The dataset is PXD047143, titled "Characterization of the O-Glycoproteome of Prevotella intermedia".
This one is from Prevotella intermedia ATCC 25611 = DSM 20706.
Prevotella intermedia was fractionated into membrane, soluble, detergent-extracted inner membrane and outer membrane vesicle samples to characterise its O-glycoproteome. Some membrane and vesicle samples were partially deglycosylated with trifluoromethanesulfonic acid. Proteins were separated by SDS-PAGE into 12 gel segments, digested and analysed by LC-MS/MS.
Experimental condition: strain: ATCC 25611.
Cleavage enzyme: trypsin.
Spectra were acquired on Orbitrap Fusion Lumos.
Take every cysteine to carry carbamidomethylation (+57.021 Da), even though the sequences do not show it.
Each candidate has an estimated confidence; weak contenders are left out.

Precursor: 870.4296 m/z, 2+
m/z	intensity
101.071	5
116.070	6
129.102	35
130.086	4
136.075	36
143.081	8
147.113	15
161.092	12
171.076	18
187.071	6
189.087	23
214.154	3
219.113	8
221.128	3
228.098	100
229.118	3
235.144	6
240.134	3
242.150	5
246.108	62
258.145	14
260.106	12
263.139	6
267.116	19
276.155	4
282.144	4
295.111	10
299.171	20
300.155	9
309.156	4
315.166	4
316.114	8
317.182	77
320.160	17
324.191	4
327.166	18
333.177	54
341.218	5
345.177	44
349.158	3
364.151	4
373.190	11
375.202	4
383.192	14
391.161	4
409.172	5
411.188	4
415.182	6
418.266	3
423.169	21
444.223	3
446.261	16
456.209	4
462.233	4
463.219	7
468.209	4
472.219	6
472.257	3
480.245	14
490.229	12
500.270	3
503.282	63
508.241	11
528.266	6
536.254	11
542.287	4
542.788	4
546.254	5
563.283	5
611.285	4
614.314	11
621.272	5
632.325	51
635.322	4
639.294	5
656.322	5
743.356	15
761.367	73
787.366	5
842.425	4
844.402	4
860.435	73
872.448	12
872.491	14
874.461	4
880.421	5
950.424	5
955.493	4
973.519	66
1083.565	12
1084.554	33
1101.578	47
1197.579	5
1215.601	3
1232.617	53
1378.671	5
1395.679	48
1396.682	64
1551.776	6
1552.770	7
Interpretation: STGVYMQLVEEGIGEK
Est. probability: 99%
Alternatives: nothing close
Mods: none; Chemical formula: C75H122N18O27S; Calculated mass: 1738.8448 Da; Error: -0.1 ppm; Intensity explained: 86%; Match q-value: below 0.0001; Neutral mass: 1738.845 Da; Residues the ladder does not order: S1-T2
Annotated peaks: {"147.11": "y1", "276.16": "y2", "333.18": "y3", "446.26": "y4", "503.28": "y5", "632.33": "y6", "761.37": "y7", "860.44": "y8", "973.52": "y9", "1101.58": "y10", "1232.62": "y11", "1395.68": "y12", "1551.78": "y14", "189.09": "b2", "246.11": "b3", "345.18": "b4", "508.24": "b5", "880.42": "b8", "129.10": "y1-H2O", "130.09": "y1-NH3", "258.15": "y2-H2O", "315.17": "y3-H2O", "614.31": "y6-H2O", "743.36": "y7-H2O", "842.43": "y8-H2O", "1083.57": "y10-H2O", "1084.55": "y10-NH3", "542.29": "y10-H2O(2+)", "1215.60": "y11-NH3", "171.08": "b2-H2O", "228.10": "b3-H2O", "327.17": "b4-H2O", "490.23": "b5-H2O", "621.27": "b6-H2O", "161.09": "a2", "317.18": "a4", "480.25": "a5", "187.07": "int EG", "214.15": "int QL-CO", "229.12": "int VE", "235.14": "int VY-CO", "242.15": "int QL", "260.11": "int MQ", "263.14": "int VY", "267.12": "int YM-CO", "282.14": "int EGI-H2O", "295.11": "int YM", "300.16": "int EGI", "316.11": "int EEG", "320.16": "int GVY", "341.22": "int QLV", "373.19": "int MQL", "415.18": "int VEEG", "423.17": "int YMQ", "472.26": "int MQLV", "536.25": "int YMQL", "101.07": "Q immonium", "136.08": "Y immonium", "542.79": "y10-H2O(2+)+i", "1396.68": "y12+i", "1552.77": "y14+i"}